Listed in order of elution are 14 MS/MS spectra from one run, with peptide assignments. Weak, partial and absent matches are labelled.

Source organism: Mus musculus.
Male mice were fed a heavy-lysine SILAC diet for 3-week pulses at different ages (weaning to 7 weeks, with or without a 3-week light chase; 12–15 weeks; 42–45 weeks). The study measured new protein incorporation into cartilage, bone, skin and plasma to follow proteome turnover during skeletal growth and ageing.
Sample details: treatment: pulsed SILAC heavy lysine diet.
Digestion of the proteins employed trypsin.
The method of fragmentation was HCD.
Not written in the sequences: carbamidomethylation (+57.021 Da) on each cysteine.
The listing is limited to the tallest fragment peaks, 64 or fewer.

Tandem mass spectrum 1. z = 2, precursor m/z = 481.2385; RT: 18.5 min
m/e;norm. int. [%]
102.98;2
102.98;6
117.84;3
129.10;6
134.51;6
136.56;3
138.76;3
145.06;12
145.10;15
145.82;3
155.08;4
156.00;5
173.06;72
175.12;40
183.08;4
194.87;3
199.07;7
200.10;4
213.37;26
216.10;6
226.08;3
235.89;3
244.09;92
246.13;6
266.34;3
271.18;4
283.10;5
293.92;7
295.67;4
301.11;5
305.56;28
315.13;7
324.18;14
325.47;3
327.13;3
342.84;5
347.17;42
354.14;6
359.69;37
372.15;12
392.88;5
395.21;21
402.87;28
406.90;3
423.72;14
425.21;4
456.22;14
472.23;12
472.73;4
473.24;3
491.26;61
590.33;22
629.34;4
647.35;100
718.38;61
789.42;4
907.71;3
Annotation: {"y1 +R": 175.12, "y6": 590.33, "y6++": 295.67, "y7 +G": 647.35, "y7++": 324.18, "y8 +A": 718.38, "y8++": 359.69, "b3 +GEG": 244.09, "b4 +A": 315.13, "b5 +G": 372.15, "y7-H2O": 629.34, "b3-H2O": 226.08, "b5-H2O": 354.14, "a3": 216.10, "p-H2O++": 472.23, "p-NH3++": 472.73, "int. GS": 145.06}
Proposed peptides: {"GEGAGSAVASR": "uncertain"}
Measured neutral mass: 960.462 Da

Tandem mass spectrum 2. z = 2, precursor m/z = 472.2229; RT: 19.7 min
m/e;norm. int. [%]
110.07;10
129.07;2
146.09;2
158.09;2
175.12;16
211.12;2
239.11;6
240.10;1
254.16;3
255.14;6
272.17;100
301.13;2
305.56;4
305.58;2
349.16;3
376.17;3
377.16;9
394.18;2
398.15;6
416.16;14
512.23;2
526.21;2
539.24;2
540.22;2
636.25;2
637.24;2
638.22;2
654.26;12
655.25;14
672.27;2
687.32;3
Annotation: {"y1 +R": 175.12, "y2 +P": 272.17, "y5 +HYD": 687.32, "b3 +QQH": 394.18, "b5 +YD": 672.27, "y1-NH3": 158.09, "y2-H2O": 254.16, "y2-NH3": 255.14, "b2-H2O": 239.11, "b2-NH3": 240.10, "b3-H2O": 376.17, "b3-NH3": 377.16, "b4-H2O": 539.24, "b4-NH3": 540.22, "b5-H2O": 654.26, "b5-NH3": 655.25, "int. HY": 301.13, "int. HYD": 416.16, "H immonium": 110.07}
Proposed peptides: {"QQHYDPR": "probable"}
Molecular formula: C40H58N14O13
Mass error: +0.5 ppm
Measured neutral mass: 942.431 Da
Order not fixed by the main ion series: Y4-D5

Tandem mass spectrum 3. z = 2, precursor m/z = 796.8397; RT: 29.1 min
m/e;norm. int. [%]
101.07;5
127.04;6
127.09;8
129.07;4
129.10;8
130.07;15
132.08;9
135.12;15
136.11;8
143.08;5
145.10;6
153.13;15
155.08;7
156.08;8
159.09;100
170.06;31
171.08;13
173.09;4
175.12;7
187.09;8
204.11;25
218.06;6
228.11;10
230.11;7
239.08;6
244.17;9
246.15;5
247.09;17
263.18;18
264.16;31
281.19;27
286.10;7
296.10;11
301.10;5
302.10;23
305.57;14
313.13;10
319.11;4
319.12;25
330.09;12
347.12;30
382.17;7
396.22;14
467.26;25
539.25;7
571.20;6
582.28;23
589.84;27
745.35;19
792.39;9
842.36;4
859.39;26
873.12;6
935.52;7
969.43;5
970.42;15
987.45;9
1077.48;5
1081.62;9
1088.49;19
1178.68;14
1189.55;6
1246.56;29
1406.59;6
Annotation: -
Proposed peptides: no peptide assigned
Measured neutral mass: 1591.665 Da

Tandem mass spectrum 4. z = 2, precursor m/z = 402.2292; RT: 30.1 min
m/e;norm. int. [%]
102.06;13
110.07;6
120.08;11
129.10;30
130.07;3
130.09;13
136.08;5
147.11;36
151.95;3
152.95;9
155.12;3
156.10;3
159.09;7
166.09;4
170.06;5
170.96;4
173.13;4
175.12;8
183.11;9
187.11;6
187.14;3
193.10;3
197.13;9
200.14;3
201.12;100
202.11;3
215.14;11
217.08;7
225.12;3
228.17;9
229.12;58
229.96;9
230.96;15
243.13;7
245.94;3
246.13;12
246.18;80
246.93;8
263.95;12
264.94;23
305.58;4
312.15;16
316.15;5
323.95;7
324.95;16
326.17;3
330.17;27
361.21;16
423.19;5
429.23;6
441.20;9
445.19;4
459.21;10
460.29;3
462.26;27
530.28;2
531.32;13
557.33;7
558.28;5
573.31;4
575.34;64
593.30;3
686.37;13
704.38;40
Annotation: {"y1 +K": 147.11, "y2 +V": 246.18, "y6": 704.38, "b2 +VT": 201.12, "b4 +VE": 429.23, "b5 +E": 558.28, "y1-H2O": 129.10, "y1-NH3": 130.09, "y2-H2O": 228.17, "y6-H2O": 686.37, "b2-H2O": 183.11, "a2": 173.13, "a5": 530.28, "int. TVE-H2O": 312.15, "int. TVE": 330.17, "int. TVEE": 459.21, "E immonium": 102.06}
Proposed peptides: {"VTVEEVK": "uncertain"}
Measured neutral mass: 802.444 Da

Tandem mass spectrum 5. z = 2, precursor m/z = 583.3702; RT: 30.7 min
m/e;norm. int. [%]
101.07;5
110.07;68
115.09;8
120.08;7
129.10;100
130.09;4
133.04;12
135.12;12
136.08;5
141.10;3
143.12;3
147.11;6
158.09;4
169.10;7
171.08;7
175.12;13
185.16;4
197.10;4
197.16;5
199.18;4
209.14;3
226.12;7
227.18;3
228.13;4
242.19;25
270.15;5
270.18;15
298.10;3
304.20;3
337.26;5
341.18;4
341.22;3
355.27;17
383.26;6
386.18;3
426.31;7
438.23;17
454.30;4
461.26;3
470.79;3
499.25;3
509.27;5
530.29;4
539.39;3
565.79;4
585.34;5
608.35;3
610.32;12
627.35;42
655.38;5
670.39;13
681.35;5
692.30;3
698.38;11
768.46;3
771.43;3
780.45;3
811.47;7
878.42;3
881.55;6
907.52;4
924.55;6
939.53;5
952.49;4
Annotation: {"y1 +K": 147.11, "y6": 530.29, "y7 +P": 627.35, "y9 +AL": 811.47, "y10 +I": 924.55, "b2 +KI": 242.19, "b3 +I": 355.27, "b4 +A": 426.31, "b5 +L": 539.39, "y1-H2O": 129.10, "y1-NH3": 130.09, "y7-NH3": 610.32, "y10-NH3": 907.52, "b3-H2O": 337.26, "int. GPA": 226.12}
Proposed peptides: {"KIIALPGPAGTK": "uncertain", "KIAILPGPAGTK": "outside chance"}
Measured neutral mass: 1164.726 Da

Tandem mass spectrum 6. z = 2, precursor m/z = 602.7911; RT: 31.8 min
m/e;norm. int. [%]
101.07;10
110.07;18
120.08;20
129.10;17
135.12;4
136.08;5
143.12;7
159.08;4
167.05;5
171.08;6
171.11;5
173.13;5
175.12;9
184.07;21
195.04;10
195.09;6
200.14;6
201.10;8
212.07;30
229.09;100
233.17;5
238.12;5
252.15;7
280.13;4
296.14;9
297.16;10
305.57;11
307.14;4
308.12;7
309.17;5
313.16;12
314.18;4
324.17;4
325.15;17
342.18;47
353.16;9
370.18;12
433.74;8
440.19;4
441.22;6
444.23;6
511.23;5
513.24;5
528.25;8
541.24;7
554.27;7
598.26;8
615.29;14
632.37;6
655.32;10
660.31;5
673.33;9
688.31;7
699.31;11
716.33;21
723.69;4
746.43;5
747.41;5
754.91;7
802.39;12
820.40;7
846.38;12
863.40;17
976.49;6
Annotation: -
Proposed peptides: not identified
Measured neutral mass: 1203.568 Da

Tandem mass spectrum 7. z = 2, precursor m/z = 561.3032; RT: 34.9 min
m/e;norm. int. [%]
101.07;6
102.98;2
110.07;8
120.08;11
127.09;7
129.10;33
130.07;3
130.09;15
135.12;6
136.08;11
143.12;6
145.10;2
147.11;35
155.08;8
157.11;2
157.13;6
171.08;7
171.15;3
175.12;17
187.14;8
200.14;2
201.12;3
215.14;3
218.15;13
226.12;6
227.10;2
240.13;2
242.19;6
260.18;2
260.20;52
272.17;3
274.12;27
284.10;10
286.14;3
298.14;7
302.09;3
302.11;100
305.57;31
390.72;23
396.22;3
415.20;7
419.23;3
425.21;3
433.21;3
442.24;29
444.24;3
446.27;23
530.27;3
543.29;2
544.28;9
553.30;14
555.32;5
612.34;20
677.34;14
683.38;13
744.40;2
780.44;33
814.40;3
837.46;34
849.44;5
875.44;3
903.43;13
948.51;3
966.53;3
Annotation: -
Proposed peptides: unidentified
Measured neutral mass: 1120.592 Da

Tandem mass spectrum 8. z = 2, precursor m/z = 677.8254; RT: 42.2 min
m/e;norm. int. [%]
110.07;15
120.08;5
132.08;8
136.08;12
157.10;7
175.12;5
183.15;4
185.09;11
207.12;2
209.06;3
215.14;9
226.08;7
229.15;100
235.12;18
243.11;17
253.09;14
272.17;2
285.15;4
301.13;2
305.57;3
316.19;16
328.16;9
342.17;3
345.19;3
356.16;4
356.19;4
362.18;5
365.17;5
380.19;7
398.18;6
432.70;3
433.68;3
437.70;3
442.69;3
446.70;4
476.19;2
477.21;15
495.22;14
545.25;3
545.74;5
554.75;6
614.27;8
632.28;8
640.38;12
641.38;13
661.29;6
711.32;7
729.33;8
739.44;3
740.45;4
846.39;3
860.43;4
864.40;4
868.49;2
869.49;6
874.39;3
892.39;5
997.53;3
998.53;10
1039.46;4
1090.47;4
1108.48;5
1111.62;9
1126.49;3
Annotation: -
Proposed peptides: not identified
Measured neutral mass: 1353.636 Da
Part of the spectrum fits: NQLEEVPSALPR/2 at m/z 676.86, with y1 175.12, b2 243.11, y2 272.17, b3 356.19, y6 640.38, y7 739.44, y8 868.49, y9 997.53

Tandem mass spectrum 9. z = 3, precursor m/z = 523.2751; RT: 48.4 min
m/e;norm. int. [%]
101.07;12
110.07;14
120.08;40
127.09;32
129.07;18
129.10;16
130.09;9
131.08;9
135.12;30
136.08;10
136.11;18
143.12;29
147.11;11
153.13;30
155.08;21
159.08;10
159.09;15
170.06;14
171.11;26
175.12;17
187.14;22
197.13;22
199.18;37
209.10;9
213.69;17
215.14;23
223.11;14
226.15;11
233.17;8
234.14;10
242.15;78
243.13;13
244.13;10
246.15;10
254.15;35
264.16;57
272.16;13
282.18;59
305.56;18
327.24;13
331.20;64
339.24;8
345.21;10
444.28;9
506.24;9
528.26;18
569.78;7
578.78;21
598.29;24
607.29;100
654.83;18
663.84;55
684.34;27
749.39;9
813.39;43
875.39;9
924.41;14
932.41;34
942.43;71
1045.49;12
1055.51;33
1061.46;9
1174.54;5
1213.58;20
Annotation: -
Proposed peptides: no peptide assigned
Measured neutral mass: 1566.803 Da

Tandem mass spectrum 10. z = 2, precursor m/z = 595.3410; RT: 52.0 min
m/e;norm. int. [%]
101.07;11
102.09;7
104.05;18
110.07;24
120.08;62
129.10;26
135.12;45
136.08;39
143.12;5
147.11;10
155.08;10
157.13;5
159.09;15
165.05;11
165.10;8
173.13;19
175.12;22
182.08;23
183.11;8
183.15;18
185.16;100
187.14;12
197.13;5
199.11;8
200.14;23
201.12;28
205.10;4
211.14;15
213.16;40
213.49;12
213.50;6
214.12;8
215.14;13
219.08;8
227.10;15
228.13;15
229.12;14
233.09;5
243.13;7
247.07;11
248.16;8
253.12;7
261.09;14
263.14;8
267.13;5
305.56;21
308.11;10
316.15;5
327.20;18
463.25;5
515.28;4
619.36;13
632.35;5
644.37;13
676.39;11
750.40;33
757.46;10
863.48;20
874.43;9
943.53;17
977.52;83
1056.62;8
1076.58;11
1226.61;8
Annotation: -
Proposed peptides: not identified
Measured neutral mass: 1188.667 Da

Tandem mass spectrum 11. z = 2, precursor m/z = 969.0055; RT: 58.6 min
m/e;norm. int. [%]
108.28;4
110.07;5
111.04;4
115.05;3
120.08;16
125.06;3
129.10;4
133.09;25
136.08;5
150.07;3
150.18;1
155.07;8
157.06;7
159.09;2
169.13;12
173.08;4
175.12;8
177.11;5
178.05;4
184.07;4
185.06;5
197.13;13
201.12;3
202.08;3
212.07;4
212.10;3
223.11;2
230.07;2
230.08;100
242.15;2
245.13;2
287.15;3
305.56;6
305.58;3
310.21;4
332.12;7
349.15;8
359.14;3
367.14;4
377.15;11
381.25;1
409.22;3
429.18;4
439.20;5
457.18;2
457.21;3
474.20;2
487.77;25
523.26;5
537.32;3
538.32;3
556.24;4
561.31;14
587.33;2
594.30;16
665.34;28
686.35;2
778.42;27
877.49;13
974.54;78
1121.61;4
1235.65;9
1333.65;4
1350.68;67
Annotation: -
Proposed peptides: unidentified
Measured neutral mass: 1935.996 Da

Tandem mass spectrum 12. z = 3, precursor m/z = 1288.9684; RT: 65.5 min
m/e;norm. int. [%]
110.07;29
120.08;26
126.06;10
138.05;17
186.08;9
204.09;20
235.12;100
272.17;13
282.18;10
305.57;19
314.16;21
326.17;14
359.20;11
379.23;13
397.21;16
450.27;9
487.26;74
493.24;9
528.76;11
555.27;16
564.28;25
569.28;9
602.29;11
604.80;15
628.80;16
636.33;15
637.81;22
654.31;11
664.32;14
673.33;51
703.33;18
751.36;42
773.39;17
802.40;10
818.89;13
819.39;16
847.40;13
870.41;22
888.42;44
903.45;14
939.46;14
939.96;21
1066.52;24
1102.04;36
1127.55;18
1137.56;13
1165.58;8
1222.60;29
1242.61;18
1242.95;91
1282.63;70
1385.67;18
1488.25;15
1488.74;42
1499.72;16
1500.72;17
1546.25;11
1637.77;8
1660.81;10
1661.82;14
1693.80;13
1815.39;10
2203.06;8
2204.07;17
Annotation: -
Proposed peptides: unidentified
Measured neutral mass: 3863.883 Da
Part of the spectrum fits: HPPLAAADDPAAFAMLAPLDALGHNYGVYTVTDQSPR/3 at m/z 1288.30, with b2 235.12, y2 272.17, y3 359.20, y4 487.26, y5 602.29, y6 703.33, b8 773.39, y7 802.40, b9 888.42, y8 903.45, y9 1066.52, b12 1127.55, y10 1165.58, y11 1222.60, y12 1385.67, y13 1499.72, b17 1660.81, y15 1693.80

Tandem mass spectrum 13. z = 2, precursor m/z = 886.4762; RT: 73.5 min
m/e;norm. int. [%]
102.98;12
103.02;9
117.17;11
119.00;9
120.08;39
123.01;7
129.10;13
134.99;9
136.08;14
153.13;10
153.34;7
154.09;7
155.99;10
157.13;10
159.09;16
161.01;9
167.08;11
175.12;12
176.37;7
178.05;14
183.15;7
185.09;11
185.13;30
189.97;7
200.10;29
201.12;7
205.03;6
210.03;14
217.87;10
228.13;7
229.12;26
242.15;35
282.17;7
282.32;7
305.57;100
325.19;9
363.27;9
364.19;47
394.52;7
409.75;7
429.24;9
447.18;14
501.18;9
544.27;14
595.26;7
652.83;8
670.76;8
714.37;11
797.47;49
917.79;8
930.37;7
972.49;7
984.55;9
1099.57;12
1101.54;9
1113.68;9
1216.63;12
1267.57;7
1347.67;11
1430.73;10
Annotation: -
Proposed peptides: none found
Measured neutral mass: 1770.938 Da

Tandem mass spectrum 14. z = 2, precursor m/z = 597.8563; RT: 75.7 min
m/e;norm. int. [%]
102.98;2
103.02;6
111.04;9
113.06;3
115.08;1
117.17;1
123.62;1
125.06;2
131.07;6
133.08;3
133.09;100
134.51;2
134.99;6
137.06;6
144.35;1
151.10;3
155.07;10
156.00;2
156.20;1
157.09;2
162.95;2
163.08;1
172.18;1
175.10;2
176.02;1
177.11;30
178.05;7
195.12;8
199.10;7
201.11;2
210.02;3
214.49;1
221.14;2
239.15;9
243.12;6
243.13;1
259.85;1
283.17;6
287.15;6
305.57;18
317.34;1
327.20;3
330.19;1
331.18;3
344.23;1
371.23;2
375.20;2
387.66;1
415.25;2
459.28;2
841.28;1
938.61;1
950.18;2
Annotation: -
Proposed peptides: no reliable match
Measured neutral mass: 1193.698 Da